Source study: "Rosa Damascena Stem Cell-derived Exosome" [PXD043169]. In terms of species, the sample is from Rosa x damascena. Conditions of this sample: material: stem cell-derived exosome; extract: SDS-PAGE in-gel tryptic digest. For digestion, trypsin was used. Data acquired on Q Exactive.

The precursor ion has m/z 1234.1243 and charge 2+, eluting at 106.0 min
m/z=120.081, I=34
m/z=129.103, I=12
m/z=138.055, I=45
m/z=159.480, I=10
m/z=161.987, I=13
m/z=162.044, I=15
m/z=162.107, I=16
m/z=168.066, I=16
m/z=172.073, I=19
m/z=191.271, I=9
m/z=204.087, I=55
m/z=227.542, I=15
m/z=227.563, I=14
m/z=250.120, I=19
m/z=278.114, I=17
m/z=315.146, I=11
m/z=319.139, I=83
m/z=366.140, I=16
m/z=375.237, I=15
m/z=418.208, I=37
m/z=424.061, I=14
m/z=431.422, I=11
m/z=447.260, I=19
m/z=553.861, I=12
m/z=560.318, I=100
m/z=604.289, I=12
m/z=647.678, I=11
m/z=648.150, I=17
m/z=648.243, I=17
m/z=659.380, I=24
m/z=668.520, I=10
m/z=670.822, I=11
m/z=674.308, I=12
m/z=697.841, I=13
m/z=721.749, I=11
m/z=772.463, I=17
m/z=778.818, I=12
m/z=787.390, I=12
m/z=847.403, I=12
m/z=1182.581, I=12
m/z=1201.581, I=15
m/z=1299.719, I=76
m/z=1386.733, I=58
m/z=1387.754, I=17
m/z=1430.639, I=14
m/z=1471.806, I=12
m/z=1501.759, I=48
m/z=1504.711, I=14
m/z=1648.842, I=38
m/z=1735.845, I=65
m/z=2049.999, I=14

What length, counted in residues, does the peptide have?
The peptide is 22 residues long.

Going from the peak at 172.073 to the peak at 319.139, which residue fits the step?
Delta = 147.066; match: phenylalanine (F) (residue mass 147.068).

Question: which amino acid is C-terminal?
Arginine, symbol R.

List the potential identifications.
- GNFVWQSFDSPTDTLLVGQSLR (very strong, 99%)

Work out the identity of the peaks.
* 375.237 = y3
* 560.318 = y5
* 659.380 = y6
* 772.463 = y7
* 1299.719 = y12
* 1386.733 = y13
* 1501.759 = y14
* 1648.842 = y15
* 1735.845 = y16
* 2049.999 = y18
* 172.073 = b2
* 319.139 = b3
* 418.208 = b4
* 604.289 = b5
* 315.146 = int(WQ)
* 120.081 = F immonium

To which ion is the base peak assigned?
The ion at m/z 560.318 is y5, corresponding to the last 5 residues (GQSLR), charge 1+.